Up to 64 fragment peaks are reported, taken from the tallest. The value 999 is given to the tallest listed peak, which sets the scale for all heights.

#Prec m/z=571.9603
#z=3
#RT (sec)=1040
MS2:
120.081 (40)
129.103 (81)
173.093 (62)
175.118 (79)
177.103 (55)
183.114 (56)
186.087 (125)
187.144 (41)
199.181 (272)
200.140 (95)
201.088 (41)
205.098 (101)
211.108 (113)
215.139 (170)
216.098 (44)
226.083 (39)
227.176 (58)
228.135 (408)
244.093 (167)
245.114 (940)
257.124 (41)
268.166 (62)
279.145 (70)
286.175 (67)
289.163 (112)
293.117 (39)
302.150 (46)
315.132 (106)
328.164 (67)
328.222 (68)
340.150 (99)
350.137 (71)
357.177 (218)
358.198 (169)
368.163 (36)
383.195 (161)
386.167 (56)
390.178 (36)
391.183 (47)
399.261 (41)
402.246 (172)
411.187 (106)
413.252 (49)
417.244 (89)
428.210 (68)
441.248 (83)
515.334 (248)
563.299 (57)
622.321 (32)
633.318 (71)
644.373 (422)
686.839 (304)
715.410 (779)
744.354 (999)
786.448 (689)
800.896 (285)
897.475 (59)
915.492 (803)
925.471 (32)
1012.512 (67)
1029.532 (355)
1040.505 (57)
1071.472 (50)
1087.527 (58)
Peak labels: 175.118 -> y1 | 417.244 -> y3 | 633.318 -> y5 | 1087.527 -> y9 | 622.321 -> y10²⁺ | 686.839 -> y11²⁺ | 744.354 -> y12²⁺ | 800.896 -> y13²⁺ | 227.176 -> b2 | 199.181 -> a2
Best match: LIDERPEEVTDIER
Estimated probability: 99%
PTMs: none
Matched intensity: 21%
Bond coverage: 8 of 13
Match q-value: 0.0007
Measured neutral mass: 1712.859 Da
Cleavage: one end was not made by the enzyme

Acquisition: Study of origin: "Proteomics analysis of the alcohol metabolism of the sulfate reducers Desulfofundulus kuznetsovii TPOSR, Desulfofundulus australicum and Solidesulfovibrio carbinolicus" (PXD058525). The sample: organism: Desulfofundulus kuznetsovii; strain: TPOSR; material: cells; genotype: wild type; treatment: electron donor: butanol; dose: 5 mM; medium: sulfate basal medium with cobalt and vitamin B12; time: mid-exponential phase; setting: 55 °C. Digestion of the proteins employed trypsin. Instrument: Orbitrap Exploris 480; fragmentation: HCD.